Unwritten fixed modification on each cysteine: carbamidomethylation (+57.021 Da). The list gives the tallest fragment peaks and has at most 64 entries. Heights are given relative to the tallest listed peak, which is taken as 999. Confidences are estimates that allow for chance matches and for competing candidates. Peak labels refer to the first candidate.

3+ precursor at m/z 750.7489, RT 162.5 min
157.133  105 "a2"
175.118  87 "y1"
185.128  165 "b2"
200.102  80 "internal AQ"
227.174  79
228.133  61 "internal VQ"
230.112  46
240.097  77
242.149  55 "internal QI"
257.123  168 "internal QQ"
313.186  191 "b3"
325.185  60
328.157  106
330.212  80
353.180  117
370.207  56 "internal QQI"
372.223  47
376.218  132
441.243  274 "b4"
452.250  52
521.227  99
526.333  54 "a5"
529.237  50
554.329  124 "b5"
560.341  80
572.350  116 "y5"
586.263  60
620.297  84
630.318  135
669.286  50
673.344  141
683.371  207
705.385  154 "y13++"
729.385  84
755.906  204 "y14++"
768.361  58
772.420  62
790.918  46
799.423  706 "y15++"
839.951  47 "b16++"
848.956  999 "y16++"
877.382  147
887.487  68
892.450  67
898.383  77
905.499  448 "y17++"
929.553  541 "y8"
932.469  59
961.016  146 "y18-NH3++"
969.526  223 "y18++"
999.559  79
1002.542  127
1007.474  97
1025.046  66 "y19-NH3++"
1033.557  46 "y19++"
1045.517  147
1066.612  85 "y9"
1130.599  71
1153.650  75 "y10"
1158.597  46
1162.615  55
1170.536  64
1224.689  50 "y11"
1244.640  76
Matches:
#1 IAQQIVSTGQASHPFIGVQLR, probability 0.99
Elemental formula: C100H164N30O29; Share of listed intensity explained: 63%; Bonds covered: 13 of 20; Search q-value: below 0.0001; Neutral mass: 2249.225 Da; Stretches of unproven order: I1-A2, G9-Q10, P14-I16, G17-L20

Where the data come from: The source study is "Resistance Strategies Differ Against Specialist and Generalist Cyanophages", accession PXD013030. The sample: organism: Synechococcus; treatment: cyanophage infection. Proteins were digested with trypsin. Instrument used: Q Exactive. Fragmentation used: HCD.